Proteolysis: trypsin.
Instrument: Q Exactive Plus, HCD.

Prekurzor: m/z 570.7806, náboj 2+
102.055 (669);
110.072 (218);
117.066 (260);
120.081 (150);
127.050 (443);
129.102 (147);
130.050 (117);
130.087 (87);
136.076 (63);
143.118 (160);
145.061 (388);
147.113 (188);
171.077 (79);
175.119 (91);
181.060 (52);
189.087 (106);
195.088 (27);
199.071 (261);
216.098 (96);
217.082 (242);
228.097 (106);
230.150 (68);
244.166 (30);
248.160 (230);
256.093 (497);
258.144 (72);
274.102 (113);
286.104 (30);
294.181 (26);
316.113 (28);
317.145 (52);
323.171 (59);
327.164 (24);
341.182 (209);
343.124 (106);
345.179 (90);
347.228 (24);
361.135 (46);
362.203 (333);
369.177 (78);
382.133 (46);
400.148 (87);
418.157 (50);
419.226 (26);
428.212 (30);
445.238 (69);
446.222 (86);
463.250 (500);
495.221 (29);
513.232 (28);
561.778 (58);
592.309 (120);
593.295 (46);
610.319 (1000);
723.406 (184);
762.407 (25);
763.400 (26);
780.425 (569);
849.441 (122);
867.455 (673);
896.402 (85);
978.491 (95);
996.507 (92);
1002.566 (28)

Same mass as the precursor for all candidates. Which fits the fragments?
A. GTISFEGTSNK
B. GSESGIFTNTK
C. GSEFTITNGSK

B, GSESGIFTNTK. Matched b and y fragment ions: 1 for A, 13 for B and 5 for C.

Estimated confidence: 99%
Assigned peaks:
  610.319 y5+
  867.455 y8+
  102.055 imm E
  780.425 y7+
  463.250 y4+
  256.093 b3-H2O+
  127.050 b2-H2O+
  145.061 b2+
  362.203 y3+
  199.071 internal-SE-H2O
  117.066 a2+
  217.082 internal-SE
  248.160 y2+
  147.113 y1+
  723.406 y6+
  120.081 imm F
  129.102 y1-H2O+
  849.441 y8-H2O+
  592.309 y5-H2O+
  274.102 b3+
  189.087 internal-SE-CO
  343.124 b4-H2O+
  216.098 internal-TN
  978.491 y9-H2O+
  996.507 y9+
  345.179 y3-NH3+
  130.087 y1-NH3+
  400.148 b5-H2O+
  446.222 y4-NH3+
  258.144 internal-SGI
  445.238 y4-H2O+
  230.150 y2-H2O+
  561.778 p-H2O++
  317.145 internal-TNT
  418.157 b5+
  361.135 b4+
  593.295 y5-NH3+
  513.232 b6-H2O+
  763.400 y7-NH3+
  419.226 internal-GIFT